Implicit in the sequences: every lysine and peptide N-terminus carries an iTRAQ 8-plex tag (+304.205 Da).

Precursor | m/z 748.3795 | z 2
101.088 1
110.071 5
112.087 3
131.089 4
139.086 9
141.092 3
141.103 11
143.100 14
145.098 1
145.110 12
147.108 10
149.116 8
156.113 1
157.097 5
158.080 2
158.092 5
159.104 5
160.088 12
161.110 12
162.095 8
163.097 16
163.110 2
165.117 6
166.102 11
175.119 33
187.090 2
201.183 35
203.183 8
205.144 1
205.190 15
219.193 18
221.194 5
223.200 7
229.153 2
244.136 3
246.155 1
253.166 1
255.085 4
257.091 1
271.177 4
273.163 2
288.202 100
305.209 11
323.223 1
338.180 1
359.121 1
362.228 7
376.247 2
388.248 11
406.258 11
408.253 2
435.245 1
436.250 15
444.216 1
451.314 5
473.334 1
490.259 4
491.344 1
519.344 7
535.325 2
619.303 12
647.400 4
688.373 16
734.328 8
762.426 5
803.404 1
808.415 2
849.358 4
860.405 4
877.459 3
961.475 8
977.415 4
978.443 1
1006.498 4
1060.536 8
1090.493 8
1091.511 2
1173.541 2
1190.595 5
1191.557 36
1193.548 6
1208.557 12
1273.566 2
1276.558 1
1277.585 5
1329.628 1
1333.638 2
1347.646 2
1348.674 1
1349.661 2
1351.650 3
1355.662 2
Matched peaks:
- 175.119: y1
- 288.202: y2
- 490.259: y4
- 619.303: y5
- 734.328: y6
- 849.358: y7
- 977.415: y8
- 1090.493: y9
- 406.258: b1
- 519.344: b2
- 647.400: b3
- 762.426: b4
- 877.459: b5
- 1006.498: b6
- 1208.557: b8
- 158.092: y1-NH3
- 271.177: y2-NH3
- 491.344: a2
- 359.121: int. QDD
- 112.087: Imm-R-NH3
Ranking:
#1 TIQDDESDLR | confident
Mods: only the fixed ones
Formula: C54[13C]7H102N17[15N]O25
Mass error: -1.6 ppm
Explained intensity: 35%
Observed mass: 1494.744 Da
Order taken from the database: S7-D8
Probable second peptide in the scan: MVTGDNINTAR (2+), giving y2 246.155, y6 688.373, y7 803.404, b5 808.415, y10 1060.536

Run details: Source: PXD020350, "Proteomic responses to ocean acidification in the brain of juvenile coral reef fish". The sample originates from Acanthochromis polyacanthus. Recorded for this sample: material: whole brain; time: juvenile, 5 weeks old; extract: protein, tryptic peptides, SCX fractionated; mixed channels: control and elevated CO2 (short-term, long-term, inter-generational) for sensitive and tolerant parental phenotypes. Protease: trypsin. MS instrument: Q Exactive HF.